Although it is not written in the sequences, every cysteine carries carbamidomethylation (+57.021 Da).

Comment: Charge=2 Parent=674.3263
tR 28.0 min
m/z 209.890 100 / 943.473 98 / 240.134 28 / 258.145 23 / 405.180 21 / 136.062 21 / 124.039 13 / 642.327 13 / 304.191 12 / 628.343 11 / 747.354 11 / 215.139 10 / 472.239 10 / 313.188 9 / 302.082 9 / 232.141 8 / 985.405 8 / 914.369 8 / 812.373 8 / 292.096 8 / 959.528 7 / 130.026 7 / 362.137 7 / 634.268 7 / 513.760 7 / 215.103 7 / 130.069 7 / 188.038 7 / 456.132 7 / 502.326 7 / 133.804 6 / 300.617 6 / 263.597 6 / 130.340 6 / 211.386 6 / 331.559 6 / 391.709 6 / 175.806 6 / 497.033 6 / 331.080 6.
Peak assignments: 634.268 -> y5 | 747.354 -> y6 +L | 943.473 -> y8 +PV | 472.239 -> y8^2+ | 258.145 -> b3 +ISG | 405.180 -> b4 +M[Oxidation] | 240.134 -> b3-H2O | 642.327 -> prec-CH4SO^2+ | 292.096 -> SGM[Oxidation] internal
Potential peptides: {"ISGM[Oxidation]PVLDDQEK": "strong"}
Molecular formula: C56H94N14O22S | Theoretical neutral mass: 1346.6388 Da | Share of listed intensity explained: 39% | Protein: IMP dehydrogenase (guaB, Q55552) | Position in protein: 34-45 | Neutral mass: 1346.638 Da | Order not shown by the fragments: I1-G3, P5-V6, D8-K12

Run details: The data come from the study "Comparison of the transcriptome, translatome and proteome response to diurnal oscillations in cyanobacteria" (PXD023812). The sample was prepared from Synechocystis sp. PCC 6803 substr. GT-I. The digesting enzyme was trypsin. Peptides were fragmented with HCD and the spectra were recorded on Q Exactive HF.